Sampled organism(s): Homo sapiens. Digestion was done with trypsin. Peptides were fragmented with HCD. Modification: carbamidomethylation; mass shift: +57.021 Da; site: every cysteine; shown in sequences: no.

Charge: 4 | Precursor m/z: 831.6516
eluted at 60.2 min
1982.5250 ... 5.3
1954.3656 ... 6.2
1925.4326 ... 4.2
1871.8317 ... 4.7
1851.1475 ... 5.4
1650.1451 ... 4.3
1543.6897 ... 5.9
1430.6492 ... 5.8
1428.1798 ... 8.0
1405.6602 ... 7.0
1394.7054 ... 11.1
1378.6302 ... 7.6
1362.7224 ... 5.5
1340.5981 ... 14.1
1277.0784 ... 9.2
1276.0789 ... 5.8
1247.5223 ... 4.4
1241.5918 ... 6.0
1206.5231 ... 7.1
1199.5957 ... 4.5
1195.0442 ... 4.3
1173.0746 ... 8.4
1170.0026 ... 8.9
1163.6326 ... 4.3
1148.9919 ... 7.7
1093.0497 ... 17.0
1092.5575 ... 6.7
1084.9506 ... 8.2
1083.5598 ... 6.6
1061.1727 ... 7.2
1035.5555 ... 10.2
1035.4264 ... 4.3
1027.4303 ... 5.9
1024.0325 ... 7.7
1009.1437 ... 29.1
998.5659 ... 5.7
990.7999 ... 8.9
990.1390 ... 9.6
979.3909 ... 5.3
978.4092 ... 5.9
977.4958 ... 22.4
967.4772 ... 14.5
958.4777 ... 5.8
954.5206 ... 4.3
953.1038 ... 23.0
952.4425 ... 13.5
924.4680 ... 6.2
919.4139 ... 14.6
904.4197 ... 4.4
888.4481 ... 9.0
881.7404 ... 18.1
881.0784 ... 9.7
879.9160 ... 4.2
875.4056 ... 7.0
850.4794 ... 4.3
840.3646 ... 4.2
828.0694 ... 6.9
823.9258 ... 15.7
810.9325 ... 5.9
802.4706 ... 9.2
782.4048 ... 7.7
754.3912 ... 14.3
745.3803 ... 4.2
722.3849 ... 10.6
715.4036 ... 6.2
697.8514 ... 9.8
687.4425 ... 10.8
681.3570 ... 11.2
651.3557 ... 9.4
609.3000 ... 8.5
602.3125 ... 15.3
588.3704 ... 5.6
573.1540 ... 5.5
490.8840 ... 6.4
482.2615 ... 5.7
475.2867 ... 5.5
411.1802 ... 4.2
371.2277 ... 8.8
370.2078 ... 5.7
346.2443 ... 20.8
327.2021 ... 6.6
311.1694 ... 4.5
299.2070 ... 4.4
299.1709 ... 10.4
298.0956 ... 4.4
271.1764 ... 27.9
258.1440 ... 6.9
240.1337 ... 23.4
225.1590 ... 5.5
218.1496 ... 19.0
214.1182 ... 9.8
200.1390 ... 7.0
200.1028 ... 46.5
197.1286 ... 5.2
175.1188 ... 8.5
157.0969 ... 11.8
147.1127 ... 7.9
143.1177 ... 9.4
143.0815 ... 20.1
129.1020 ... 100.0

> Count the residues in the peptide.
It has 30 residues.

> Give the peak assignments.
147.1127 [y1 +K]; 218.1496 [y2 +A]; 346.2443 [y3 +K]; 475.2867 [y4 +E]; 588.3704 [y5 +L]; 687.4425 [y6 +V]; 802.4706 [y7 +D]; 651.3557 [y11++]; 782.4048 [y13++ +FD]; 888.4481 [y15++ +PD]; 967.4772 [y17++ +SA]; 1024.0325 [y18++ +L]; 1092.5575 [y19++ +H]; 881.0784 [y22+++ +CHC]; 1378.6302 [y23++ +D]; 919.4139 [y23+++]; 952.4425 [y24+++ +V]; 990.1390 [y25+++ +L]; 1009.1437 [y26+++ +G]; 1061.1727 [y28+++ +GV]; 143.0815 [b2 +AA]; 200.1028 [b3 +G]; 299.1709 [b4 +V]; 129.1020 [y1-H2O]; 200.1390 [y2-H2O]; 958.4777 [y17-H2O++]; 1083.5598 [y19-H2O++]; 1195.0442 [b22-H2O++]; 271.1764 [a4]; 214.1182 [internal GVG]; 327.2021 [internal GVGL]; 371.2277 [internal LEK]; 411.1802 [internal CHL]; 573.1540 [internal DCHC]; 1093.0497 [y19++ 13C]

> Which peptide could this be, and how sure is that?
AAGVGLVDCHCHLSAPDFDRDLDDVLEKAK - near certain

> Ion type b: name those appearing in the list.
b2, b3 and b4.

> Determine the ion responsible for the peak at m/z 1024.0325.
Identity of m/z 1024.0325: y18++ - the last 18 residues (LSAPDFDRDLDDVLEKAK), charge 2+.

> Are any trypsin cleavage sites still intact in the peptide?
The count is 2, after R20 and K28.

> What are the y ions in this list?
y1, y2, y3, y4, y5, y6, y7, y11, y13, y15, y17, y18, y19, y22, y23, y24, y25, y26 and y28.